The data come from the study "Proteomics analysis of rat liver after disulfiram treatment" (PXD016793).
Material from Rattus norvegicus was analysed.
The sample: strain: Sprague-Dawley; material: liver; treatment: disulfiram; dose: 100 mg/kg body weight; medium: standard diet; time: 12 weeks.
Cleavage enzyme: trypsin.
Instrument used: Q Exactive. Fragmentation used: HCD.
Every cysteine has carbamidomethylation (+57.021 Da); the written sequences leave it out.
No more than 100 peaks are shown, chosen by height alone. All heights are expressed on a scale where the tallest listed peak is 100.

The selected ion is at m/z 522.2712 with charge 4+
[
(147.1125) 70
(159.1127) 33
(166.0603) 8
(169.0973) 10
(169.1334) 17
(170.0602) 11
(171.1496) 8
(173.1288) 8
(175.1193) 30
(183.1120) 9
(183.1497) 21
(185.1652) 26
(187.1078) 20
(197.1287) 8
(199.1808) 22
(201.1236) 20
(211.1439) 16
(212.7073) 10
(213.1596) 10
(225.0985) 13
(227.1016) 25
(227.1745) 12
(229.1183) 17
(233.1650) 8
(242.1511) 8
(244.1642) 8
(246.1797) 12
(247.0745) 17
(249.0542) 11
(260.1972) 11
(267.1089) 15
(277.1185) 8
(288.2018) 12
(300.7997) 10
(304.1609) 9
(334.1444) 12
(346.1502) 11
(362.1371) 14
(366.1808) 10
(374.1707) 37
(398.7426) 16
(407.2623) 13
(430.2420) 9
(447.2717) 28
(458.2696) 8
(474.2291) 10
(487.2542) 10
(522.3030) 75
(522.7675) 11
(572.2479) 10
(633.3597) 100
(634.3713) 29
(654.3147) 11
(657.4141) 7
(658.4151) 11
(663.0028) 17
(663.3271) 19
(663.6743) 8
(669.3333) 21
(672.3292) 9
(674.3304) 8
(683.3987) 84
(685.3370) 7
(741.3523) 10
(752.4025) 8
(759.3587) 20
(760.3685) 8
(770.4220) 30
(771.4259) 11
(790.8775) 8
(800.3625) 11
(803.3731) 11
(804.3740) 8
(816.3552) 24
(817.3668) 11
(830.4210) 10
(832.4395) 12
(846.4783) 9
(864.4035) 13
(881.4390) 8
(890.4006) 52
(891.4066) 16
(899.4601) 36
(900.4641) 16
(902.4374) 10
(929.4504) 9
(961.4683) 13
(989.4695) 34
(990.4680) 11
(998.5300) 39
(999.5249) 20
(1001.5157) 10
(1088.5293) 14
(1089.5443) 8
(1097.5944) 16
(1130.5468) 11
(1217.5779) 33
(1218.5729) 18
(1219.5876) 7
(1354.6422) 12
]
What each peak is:
ion	m/z
y(5)	633.3597
y(1)	147.1125
y(8)	998.5300
internal PEF	374.1707
y(7)	899.4601
b(9)	989.4695
a(2)	159.1127
y(6)	770.4220
y(8) isotope	999.5249
b(2)	187.1078
y(17)+++	663.0028
y(9)	1097.5944
y(7) isotope	900.4641
b(10)	1088.5293
b(17)-H2O++	961.4683
y(3)	407.2623
y(6) isotope	771.4259
y(2)	260.1972
b(9) isotope	990.4680
internal PEFL	487.2542
b(2)-H2O	169.0973
internal SETR	474.2291
y(7)-H2O	881.4390
y(6)-H2O	752.4025
First choice: VSETRPSTMVVEHPEFLK, 0.99
Modified residues: none
Molecular formula: C92H148N24O29S
Monoisotopic mass: 2085.0565 Da
Bonds covered: 10 of 17
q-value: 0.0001
From protein: Gelsolin (Gsn, Q68FP1)
Taxon: Rattus norvegicus
Observed mass: 2085.056 Da
Order not shown by the fragments: E3-M9, P14-E15